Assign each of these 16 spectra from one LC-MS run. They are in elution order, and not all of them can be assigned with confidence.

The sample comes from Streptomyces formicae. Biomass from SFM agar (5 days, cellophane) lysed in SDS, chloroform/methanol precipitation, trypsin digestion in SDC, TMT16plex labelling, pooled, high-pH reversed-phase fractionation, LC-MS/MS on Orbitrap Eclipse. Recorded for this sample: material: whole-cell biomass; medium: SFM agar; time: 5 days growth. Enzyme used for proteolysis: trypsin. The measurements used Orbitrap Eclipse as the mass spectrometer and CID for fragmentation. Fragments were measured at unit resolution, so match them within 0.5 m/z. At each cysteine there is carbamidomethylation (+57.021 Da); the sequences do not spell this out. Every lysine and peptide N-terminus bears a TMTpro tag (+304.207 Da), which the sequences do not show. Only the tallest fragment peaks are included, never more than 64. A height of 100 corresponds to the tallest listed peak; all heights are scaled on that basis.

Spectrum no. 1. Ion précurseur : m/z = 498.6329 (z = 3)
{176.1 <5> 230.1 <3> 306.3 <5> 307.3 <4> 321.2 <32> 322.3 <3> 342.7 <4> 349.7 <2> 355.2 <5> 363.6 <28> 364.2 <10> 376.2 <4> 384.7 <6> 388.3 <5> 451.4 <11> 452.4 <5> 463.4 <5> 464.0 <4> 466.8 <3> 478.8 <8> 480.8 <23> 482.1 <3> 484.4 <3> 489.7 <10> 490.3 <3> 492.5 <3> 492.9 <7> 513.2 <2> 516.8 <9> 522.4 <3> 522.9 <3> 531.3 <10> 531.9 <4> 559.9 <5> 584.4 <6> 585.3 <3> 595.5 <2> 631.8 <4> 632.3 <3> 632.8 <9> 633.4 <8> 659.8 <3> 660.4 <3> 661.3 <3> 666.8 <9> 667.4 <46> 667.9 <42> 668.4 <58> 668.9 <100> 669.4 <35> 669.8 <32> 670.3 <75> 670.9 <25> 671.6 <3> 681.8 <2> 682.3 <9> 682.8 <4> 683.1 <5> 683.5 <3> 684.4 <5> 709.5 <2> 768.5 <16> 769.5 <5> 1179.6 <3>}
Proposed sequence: AHGRPGYK
Confidence: 0.90
Peaks accounted for: 451.4 y1; 768.5 y4; 384.7 y4++; 559.9 y7++; 376.2 b1; 513.2 b2; 363.6 b4++; 522.4 b7++; 769.5 y4 isotope

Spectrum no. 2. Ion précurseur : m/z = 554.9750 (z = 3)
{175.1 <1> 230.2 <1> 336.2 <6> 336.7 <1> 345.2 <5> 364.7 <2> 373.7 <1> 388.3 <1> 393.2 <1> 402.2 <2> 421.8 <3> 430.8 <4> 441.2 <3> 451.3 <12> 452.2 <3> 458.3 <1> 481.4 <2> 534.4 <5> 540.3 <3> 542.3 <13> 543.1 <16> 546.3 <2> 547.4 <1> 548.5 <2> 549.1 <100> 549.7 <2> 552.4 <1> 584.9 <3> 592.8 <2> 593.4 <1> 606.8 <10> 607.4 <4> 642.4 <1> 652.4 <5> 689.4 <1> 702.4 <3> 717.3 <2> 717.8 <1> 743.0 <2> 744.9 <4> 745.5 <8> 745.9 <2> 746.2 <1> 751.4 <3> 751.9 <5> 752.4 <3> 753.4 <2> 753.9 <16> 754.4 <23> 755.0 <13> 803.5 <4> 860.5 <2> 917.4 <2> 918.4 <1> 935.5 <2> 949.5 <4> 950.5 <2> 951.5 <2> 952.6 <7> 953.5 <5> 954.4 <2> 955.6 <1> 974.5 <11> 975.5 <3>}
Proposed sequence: SFYTGGGHTK
Confidence: 0.99
Peaks accounted for: 451.3 y1; 345.2 y3++; 481.4 y7++; 702.4 b3; 917.4 b6; 974.5 b7; 606.8 b9++; 534.4 y2-H2O; 549.1 precursor-H2O+++; 452.2 y1 isotope; 918.4 b6 isotope; 975.5 b7 isotope

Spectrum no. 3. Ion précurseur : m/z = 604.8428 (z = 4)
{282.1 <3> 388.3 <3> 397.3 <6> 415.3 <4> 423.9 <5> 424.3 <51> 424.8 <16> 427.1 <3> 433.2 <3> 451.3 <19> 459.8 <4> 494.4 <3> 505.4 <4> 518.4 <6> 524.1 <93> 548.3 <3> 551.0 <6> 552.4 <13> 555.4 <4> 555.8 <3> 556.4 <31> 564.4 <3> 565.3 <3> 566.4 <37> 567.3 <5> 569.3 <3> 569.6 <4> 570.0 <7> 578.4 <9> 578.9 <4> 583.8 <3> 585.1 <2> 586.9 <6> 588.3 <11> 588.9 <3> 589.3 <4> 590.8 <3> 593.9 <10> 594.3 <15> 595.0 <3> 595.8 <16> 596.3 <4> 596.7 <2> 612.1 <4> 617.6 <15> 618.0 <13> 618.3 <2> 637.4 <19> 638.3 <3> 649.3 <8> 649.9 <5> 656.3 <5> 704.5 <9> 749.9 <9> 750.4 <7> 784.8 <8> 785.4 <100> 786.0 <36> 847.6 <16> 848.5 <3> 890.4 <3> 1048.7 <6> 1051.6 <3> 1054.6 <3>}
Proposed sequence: DKGSDSVSNAPLADK
Confidence: 0.99
Peaks accounted for: 451.3 y1; 566.4 y2; 637.4 y3; 847.6 y5; 424.3 y5++; 459.8 y6++; 556.4 b5++; 749.9 b9++; 785.4 b10++; 548.3 y2-H2O; 567.3 y2 isotope; 638.3 y3 isotope; 848.5 y5 isotope

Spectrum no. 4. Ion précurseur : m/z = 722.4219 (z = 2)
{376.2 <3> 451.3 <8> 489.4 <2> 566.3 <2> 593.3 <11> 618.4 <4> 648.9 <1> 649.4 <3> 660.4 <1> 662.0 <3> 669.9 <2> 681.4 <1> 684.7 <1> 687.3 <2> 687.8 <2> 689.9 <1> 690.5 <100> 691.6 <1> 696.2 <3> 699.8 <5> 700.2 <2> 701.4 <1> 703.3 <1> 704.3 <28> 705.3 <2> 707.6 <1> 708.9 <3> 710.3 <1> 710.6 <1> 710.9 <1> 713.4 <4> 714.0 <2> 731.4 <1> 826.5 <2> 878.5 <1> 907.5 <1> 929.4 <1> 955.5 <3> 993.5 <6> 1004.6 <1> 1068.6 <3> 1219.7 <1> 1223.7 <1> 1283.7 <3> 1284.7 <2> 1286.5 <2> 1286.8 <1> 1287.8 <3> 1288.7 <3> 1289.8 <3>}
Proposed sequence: AIELM(+15.99)DK
Confidence: 0.90
Peaks accounted for: 451.3 y1; 566.3 y2; 826.5 y4; 955.5 y5; 1068.6 y6; 376.2 b1; 489.4 b2; 618.4 b3; 731.4 b4; 878.5 b5; 993.5 b6

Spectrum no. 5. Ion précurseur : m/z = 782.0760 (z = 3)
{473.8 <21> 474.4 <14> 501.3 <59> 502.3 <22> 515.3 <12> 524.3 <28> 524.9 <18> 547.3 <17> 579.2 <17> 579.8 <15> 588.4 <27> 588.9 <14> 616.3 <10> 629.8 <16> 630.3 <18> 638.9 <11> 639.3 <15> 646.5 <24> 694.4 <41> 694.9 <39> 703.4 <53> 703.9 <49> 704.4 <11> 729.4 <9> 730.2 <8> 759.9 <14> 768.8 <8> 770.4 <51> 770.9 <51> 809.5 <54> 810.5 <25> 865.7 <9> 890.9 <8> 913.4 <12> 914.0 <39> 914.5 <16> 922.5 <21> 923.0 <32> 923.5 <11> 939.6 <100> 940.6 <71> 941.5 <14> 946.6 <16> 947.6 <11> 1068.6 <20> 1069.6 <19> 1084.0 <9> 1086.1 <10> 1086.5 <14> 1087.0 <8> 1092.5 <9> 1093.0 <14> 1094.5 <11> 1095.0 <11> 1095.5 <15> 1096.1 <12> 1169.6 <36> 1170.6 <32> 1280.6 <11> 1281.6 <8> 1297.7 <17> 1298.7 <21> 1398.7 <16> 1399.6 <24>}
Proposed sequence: LEVYHTQTEPIIDYYR
Confidence: 0.99
Peaks accounted for: 501.3 y3; 616.3 y4; 729.4 y5; 939.6 y7; 1068.6 y8; 1169.6 y9; 1297.7 y10; 1398.7 y11; 547.3 b2; 646.5 b3; 809.5 b4; 946.6 b5; 473.8 b5++; 524.3 b6++; 588.4 b7++; 639.3 b8++; 703.4 b9++; 1280.6 y10-NH3; 694.4 b9-H2O++; 922.5 b13++ or y7-NH3; 502.3 y3 isotope; 810.5 b4 isotope; 940.6 y7 isotope; 947.6 b5 isotope; 1170.6 y9 isotope; 1281.6 y10-NH3 isotope

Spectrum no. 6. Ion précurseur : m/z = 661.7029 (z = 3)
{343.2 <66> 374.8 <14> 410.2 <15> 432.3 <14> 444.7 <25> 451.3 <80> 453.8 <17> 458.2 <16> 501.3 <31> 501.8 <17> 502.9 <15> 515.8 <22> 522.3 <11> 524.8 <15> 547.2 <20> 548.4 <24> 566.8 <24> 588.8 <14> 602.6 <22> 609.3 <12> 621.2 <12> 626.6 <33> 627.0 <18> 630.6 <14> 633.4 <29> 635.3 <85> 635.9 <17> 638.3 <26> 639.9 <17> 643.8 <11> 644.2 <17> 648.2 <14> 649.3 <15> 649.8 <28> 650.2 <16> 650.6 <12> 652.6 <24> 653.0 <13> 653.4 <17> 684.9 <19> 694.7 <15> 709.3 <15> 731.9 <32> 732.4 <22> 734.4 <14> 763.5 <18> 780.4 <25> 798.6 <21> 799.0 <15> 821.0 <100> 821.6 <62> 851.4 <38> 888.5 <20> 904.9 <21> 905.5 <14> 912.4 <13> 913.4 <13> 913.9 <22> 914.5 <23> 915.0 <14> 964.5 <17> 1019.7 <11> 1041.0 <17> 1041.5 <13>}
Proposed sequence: GSTVVASLLAANHDPAR
Confidence: 0.99
Peaks accounted for: 343.2 y3; 458.2 y4; 709.3 y6; 780.4 y7; 851.4 y8; 964.5 y9; 649.3 b4; 1019.7 b8; 566.8 b9++; 602.6 b10++; 821.0 b14++; 888.5 b7-H2O; 501.3 b8-H2O++; 522.3 a3

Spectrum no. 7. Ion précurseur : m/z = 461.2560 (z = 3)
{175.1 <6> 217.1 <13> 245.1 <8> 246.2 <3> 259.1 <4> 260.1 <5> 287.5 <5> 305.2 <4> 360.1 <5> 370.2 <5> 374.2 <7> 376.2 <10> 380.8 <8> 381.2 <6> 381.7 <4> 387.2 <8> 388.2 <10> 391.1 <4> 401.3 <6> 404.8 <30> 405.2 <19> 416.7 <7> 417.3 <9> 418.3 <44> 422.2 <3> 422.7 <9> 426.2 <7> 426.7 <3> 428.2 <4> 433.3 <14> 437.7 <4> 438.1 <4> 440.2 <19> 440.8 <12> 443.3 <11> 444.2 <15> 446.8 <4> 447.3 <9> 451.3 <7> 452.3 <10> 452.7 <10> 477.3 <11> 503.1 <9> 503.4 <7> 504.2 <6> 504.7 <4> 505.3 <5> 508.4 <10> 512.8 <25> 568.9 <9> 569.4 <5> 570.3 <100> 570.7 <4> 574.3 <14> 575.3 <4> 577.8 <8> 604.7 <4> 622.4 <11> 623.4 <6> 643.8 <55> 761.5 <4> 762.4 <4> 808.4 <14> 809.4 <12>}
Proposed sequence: LGFWAEQAR
Confidence: 0.90
Peaks accounted for: 175.1 y1; 374.2 y3; 503.1 y4; 574.3 y5; 380.8 y6++; 418.3 b1; 622.4 b3; 808.4 b4; 404.8 b4++; 440.2 b5++; 568.9 b7++; 447.3 a2; 575.3 y5 isotope

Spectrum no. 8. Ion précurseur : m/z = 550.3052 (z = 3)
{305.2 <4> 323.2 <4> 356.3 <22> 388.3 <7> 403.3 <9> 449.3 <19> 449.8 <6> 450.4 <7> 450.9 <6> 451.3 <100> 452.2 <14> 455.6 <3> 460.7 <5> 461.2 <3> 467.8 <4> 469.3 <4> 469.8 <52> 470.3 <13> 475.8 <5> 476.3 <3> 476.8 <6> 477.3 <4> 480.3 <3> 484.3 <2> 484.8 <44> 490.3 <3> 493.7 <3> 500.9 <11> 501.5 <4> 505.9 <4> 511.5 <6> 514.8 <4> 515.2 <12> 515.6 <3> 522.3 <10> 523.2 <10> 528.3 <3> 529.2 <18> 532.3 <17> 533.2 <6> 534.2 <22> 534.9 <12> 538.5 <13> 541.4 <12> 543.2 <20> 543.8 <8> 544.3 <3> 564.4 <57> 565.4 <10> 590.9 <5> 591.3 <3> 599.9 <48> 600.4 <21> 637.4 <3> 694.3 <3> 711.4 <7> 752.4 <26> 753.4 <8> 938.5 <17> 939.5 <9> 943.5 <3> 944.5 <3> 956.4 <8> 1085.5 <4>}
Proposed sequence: ANFDWM(+15.99)LK
Confidence: 0.99
Peaks accounted for: 451.3 y1; 564.4 y2; 711.4 y3; 356.3 y3++; 449.3 y4++; 490.3 b2; 752.4 b4; 938.5 b5; 469.8 b5++; 1085.5 b6; 543.2 b6++; 599.9 b7++; 534.2 b6-H2O++; 452.2 y1 isotope; 565.4 y2 isotope; 753.4 b4 isotope; 939.5 b5 isotope

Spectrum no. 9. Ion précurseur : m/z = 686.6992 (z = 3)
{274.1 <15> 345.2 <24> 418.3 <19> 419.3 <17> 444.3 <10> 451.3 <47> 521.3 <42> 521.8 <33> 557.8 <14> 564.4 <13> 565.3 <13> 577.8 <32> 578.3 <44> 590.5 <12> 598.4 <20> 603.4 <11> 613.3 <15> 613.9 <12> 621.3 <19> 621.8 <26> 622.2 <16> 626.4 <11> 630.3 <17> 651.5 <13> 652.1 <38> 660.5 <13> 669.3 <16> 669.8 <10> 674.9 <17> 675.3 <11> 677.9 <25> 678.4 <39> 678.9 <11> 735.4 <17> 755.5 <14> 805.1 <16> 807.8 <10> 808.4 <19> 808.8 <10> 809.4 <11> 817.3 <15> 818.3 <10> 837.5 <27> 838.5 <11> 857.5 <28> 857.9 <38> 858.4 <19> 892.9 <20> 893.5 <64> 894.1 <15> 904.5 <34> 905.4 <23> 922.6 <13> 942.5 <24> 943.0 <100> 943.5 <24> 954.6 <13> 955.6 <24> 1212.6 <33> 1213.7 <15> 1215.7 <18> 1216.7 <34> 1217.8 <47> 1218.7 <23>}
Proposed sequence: VQAYAFGLSEDEVAVR
Confidence: 0.90
Peaks accounted for: 274.1 y2; 345.2 y3; 444.3 y4; 817.3 y7; 904.5 y8; 603.4 b3; 837.5 b5; 578.3 b8++; 621.8 b9++; 807.8 b12++; 857.9 b13++; 892.9 b14++; 942.5 b15++; 838.5 b5 isotope; 905.4 y8 isotope

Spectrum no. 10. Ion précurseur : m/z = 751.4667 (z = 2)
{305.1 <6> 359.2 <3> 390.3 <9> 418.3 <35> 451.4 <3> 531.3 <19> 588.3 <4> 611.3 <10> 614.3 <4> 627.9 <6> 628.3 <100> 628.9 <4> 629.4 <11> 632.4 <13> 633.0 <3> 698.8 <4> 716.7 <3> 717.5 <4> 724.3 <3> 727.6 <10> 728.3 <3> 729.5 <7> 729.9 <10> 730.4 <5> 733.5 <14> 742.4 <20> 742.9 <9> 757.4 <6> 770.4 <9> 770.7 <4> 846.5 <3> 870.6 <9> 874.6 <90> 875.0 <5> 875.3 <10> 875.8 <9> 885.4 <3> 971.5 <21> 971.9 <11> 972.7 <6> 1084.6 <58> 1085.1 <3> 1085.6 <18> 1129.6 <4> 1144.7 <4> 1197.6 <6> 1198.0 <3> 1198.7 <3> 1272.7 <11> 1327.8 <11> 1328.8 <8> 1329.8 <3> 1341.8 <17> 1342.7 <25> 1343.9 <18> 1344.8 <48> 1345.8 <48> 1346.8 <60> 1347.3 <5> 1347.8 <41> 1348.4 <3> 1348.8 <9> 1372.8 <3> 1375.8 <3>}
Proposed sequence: LLTLEPGTVVR
Confidence: 0.99
Peaks accounted for: 628.3 y6; 757.4 y7; 870.6 y8; 971.5 y9; 1084.6 y10; 418.3 b1; 632.4 b3; 874.6 b5; 1129.6 b8; 1327.8 b10; 611.3 y6-NH3; 614.3 b3-H2O; 727.6 b4-H2O; 390.3 a1; 717.5 a4; 846.5 a5; 531.3 y5 or b2; 742.4 precursor-H2O++; 1328.8 b10 isotope

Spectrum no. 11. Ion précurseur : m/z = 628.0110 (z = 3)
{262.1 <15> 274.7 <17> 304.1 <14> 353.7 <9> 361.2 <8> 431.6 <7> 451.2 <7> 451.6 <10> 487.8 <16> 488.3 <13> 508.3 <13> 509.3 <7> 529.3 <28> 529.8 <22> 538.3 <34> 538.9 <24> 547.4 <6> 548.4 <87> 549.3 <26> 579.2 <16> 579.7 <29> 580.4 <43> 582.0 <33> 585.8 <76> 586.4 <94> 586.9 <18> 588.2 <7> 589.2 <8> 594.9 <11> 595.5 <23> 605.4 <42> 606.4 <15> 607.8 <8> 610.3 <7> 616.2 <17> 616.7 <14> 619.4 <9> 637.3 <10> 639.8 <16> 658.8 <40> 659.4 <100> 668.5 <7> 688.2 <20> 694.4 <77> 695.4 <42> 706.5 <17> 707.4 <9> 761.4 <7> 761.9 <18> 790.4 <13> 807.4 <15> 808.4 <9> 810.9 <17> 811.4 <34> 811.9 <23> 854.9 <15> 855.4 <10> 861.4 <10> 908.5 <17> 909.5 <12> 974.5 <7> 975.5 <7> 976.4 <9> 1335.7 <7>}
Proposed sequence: AELQDITLGEFVSR
Confidence: 0.90
Peaks accounted for: 262.1 y2; 361.2 y3; 508.3 y4; 637.3 y5; 694.4 y6; 807.4 y7; 908.5 y8; 861.4 b5; 974.5 b6; 538.3 b7++; 594.9 b8++; 688.2 b10++; 761.4 b11++; 811.4 b12++; 854.9 b13++; 619.4 y5-H2O; 790.4 y7-NH3; 529.3 b7-H2O++; 585.8 b8-H2O++; 695.4 y6 isotope; 808.4 y7 isotope; 909.5 y8 isotope

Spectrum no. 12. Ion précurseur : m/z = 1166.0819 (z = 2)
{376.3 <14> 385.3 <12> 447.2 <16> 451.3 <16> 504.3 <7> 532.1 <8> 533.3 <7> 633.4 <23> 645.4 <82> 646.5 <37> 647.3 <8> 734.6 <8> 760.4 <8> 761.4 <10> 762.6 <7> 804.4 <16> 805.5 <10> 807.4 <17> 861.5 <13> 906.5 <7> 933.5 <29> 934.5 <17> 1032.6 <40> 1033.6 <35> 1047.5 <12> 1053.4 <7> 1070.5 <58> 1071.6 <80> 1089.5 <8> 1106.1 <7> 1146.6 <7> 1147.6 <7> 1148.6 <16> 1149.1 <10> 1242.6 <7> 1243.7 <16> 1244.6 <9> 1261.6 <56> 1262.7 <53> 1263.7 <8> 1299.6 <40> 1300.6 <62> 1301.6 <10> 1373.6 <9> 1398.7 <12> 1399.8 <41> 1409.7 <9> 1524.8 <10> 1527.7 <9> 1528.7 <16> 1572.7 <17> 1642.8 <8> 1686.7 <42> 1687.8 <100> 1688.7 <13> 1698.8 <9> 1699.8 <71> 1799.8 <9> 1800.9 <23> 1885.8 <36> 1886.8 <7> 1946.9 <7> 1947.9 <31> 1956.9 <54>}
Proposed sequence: AAGEGNEVGGDFYDLFPIR
Confidence: 0.99
Peaks accounted for: 385.3 y3; 645.4 y5; 760.4 y6; 1070.5 y8; 1242.6 y10; 1299.6 y11; 1398.7 y12; 1527.7 y13; 1698.8 y15; 376.3 b1; 447.2 b2; 504.3 b3; 633.4 b4; 804.4 b6; 933.5 b7; 1032.6 b8; 1089.5 b9; 1146.6 b10; 1261.6 b11; 1686.7 b14; 1799.8 b15; 1946.9 b16; 906.5 y7-NH3; 1053.4 y8-NH3; 1071.6 b9-H2O; 1243.7 b11-H2O; 646.5 y5 isotope; 805.5 b6 isotope; 934.5 b7 isotope; 1244.6 b11-H2O isotope; 1262.7 b11 isotope

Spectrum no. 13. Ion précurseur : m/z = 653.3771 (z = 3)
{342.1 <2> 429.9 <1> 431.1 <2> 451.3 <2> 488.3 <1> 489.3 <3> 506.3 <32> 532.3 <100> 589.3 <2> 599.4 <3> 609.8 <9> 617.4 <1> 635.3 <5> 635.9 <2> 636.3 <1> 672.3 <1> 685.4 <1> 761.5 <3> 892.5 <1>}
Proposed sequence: LDEVPLGELVTDVVR
Confidence: 0.60
Peaks accounted for: 599.4 y11++; 761.5 b4

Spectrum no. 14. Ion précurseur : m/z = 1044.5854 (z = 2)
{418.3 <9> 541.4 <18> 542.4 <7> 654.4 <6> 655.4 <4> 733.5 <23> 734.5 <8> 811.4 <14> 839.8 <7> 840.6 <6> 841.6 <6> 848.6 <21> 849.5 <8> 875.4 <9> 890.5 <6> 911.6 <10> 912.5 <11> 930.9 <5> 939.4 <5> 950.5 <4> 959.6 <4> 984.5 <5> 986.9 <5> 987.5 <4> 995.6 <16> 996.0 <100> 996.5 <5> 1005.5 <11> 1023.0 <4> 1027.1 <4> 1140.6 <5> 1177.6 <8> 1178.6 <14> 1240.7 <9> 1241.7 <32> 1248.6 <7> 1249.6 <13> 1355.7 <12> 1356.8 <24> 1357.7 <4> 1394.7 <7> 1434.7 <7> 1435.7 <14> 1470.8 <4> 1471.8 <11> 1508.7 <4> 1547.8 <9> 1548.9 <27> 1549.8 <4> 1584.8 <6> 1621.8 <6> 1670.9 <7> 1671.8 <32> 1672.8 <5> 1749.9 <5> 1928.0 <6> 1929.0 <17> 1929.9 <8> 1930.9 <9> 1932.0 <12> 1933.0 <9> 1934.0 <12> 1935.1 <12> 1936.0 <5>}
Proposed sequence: LSLDDTVEAWLPGLVR
Confidence: 0.99
Peaks accounted for: 541.4 y5; 654.4 y6; 840.6 y7; 911.6 y8; 1240.7 y11; 1355.7 y12; 1470.8 y13; 1670.9 y15; 418.3 b1; 733.5 b4; 848.6 b5; 1177.6 b8; 1248.6 b9; 1434.7 b10; 1547.8 b11; 542.4 y5 isotope; 734.5 b4 isotope; 849.5 b5 isotope

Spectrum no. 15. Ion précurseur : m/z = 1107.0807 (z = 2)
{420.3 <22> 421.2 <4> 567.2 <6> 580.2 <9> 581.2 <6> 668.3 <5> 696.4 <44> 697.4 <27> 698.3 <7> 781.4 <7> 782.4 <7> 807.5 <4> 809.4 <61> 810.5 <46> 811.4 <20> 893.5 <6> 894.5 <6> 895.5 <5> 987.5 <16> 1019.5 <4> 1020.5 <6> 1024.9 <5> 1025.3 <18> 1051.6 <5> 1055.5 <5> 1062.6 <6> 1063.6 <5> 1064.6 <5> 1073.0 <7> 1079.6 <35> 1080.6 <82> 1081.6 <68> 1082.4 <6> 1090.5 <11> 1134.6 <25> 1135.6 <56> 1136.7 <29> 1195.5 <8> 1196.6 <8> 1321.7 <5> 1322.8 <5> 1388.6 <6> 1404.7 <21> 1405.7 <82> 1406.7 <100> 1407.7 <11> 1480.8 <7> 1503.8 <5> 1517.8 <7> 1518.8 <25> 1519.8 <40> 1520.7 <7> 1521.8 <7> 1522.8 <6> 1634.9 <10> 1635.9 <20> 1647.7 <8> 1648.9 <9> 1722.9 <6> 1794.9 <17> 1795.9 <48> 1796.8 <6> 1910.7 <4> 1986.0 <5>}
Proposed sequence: DFELPLDWSLISGFNR
Confidence: 0.99
Peaks accounted for: 580.2 y5; 893.5 y8; 1079.6 y9; 1404.7 y12; 1517.8 y13; 420.3 b1; 696.4 b3; 809.4 b4; 1019.5 b6; 1134.6 b7; 1062.6 y9-NH3; 1503.8 b10-NH3; 668.3 a3; 781.4 a4; 421.2 b1 isotope

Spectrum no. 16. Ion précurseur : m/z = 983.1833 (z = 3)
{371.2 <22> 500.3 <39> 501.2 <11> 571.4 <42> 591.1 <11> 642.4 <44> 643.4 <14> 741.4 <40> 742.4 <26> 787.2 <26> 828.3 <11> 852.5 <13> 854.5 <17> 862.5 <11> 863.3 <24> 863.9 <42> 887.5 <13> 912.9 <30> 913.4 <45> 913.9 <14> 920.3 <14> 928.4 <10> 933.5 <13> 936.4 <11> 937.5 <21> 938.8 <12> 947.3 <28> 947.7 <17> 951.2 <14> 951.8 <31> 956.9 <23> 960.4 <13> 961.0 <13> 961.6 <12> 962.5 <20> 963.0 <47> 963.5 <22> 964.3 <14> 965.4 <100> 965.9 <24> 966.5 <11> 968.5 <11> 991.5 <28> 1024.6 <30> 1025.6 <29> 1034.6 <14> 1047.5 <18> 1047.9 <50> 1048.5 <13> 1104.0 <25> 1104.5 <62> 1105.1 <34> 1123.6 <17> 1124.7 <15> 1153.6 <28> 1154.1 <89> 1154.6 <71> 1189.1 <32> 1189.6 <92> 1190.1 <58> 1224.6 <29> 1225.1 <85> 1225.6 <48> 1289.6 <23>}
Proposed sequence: GFSGSPVWDEACGAVVGLLVAAEPVR
Confidence: 0.90
Peaks accounted for: 371.2 y3; 500.3 y4; 571.4 y5; 642.4 y6; 741.4 y7; 854.5 y8; 1024.6 y10; 1123.6 y11; 936.4 b7; 863.3 b14++; 912.9 b15++; 962.5 b16++; 991.5 b17++; 1047.9 b18++; 1104.0 b19++; 1154.1 b20++; 1189.1 b21++; 1225.1 b22++; 501.2 y4 isotope; 643.4 y6 isotope; 1124.7 y11 isotope